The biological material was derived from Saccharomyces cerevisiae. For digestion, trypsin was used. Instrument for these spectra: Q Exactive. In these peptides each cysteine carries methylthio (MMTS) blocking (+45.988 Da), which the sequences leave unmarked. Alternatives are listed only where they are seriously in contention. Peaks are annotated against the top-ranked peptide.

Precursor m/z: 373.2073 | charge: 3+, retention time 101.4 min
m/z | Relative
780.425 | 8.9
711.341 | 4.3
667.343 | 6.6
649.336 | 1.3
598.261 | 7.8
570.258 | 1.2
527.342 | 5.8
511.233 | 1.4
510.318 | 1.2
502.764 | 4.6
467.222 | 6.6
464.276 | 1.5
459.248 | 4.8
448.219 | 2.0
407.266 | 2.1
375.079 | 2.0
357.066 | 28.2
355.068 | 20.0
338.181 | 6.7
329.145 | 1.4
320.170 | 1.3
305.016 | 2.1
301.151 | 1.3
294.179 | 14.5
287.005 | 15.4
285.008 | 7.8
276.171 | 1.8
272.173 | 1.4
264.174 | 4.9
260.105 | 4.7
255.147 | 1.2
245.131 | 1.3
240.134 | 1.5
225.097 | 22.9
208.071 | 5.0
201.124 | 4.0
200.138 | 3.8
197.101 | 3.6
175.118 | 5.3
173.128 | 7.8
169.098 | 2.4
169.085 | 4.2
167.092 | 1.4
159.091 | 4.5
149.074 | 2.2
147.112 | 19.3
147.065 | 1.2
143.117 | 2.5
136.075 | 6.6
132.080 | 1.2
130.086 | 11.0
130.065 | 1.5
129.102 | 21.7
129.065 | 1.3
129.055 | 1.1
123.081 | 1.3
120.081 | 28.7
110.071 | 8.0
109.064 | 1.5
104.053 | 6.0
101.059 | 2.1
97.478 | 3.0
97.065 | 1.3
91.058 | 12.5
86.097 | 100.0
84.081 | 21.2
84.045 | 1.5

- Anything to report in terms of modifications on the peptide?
  No, none.

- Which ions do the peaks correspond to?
  147.112 [y1], 294.179 [y2], 407.266 [y3], 667.343 [y5], 780.425 [y6], 459.248 [y7²⁺], 502.764 [y8²⁺], 201.124 [b2], 338.181 [b3], 711.341 [b6], 129.102 [y1-H2O], 130.086 [y1-NH3], 276.171 [y2-H2O], 649.336 [y5-H2O], 320.170 [b3-H2O], 173.128 [a2], 197.101 [internal SH-CO], 225.097 [internal SH], 245.131 [internal MI], 467.222 [internal SHLE], 511.233 [internal HLEM], 84.045 [immonium E-H2O], 84.081 [immonium K-NH3], 86.097 [immonium L/I], 104.053 [immonium M], 110.071 [immonium H], 120.081 [immonium F]

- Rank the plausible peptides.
  - ISHLEMIFK, 99%

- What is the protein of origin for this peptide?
  Vacuolar protein sorting-associated protein 54 (VPS54, Q12071), residues 322 to 330.